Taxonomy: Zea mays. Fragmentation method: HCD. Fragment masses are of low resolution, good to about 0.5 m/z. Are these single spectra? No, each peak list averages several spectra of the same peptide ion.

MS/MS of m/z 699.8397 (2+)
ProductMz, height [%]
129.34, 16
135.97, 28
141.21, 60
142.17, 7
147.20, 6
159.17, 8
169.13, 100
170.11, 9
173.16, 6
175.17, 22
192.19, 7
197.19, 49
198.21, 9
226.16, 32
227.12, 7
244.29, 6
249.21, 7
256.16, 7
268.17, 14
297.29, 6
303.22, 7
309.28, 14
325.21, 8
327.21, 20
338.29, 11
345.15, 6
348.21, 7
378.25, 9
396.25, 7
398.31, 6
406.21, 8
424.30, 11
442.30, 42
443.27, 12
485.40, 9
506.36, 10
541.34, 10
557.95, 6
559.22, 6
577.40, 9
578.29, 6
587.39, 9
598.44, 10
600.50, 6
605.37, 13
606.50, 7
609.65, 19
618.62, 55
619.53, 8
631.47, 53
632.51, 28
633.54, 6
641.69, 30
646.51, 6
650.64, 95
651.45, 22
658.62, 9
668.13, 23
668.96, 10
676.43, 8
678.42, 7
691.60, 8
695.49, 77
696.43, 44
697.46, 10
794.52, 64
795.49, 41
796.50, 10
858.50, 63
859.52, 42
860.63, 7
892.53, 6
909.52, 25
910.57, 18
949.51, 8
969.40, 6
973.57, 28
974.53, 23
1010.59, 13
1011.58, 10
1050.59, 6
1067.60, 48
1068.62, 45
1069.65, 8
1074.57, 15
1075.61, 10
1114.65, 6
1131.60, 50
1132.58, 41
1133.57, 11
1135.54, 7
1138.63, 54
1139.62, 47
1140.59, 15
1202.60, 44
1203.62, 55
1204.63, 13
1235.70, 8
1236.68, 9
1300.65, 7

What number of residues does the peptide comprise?
Residues: 12.

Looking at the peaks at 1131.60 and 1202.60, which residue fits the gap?
Peak-to-peak difference 71.00; matches alanine (A), residue mass 71.04.

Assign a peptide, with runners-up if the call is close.
- VPAGTDYPLM(+15.99)YR, 0.99

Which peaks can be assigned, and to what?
{"169.13": "a_2", "175.17": "y_1", "197.19": "b_2", "268.17": "b_3", "297.29": "a_4", "325.21": "b_4", "338.29": "y_2", "398.31": "a_5", "485.40": "y_3", "541.34": "b_6", "598.44": "y_4", "650.64": "y_11²⁺", "676.43": "a_7", "678.42": "y_5-NH3", "695.49": "y_5", "696.43": "y_5+i", "858.50": "y_6", "859.52": "y_6+i", "973.57": "y_7", "1074.57": "y_8", "1075.61": "y_8+i", "1114.65": "y_9-NH3", "1131.60": "y_9", "1132.58": "y_9+i", "1202.60": "y_10"}

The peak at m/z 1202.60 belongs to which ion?
Peak at m/z 1202.60, assigned y_10: the last 10 residues (AGTDYPLMYR), charge 1+.

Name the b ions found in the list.
b2, b3, b4 and b6.

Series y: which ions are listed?
y1, y2, y3, y4, y5, y6, y7, y8, y9, y10 and y11.